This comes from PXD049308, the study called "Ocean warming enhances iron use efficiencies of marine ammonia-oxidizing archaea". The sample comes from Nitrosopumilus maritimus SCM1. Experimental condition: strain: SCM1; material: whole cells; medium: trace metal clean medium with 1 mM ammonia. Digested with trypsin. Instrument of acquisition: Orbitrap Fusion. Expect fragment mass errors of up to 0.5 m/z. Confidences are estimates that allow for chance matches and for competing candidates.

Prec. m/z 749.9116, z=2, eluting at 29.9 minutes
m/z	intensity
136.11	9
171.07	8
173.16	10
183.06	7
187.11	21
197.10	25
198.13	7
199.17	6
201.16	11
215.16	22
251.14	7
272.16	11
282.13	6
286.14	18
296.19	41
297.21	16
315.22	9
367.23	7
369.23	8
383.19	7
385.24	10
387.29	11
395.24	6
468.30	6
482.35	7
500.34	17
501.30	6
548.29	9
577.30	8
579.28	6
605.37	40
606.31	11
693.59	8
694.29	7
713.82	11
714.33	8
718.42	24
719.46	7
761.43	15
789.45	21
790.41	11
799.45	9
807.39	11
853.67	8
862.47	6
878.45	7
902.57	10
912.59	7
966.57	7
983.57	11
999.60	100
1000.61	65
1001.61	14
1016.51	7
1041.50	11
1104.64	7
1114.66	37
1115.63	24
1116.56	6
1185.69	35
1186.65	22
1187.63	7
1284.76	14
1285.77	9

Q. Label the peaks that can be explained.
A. y6 (548.29), y7 (605.37), y8 (718.42), y9 (789.45), y9++ (395.24), y10 (902.57), y11 (999.60), y12 (1114.66), y13 (1185.69), y14 (1284.76), y15++ (693.59), b2 (215.16), b4 (385.24), b5 (500.34), b2-H2O (197.10), b3-H2O (296.19), b4-H2O (367.23), b5-H2O (482.35), b6-H2O (579.28), a2 (187.11), a3 (286.14), b5 isotope (501.30), y7 isotope (606.31), y8 isotope (719.46), y9 isotope (790.41), y11 isotope (1000.61), y12 isotope (1115.63), y13 isotope (1186.65), y14 isotope (1285.77)

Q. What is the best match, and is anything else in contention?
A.
  ITVADPLAIGGTAGDK (99%)

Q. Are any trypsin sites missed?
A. It has none.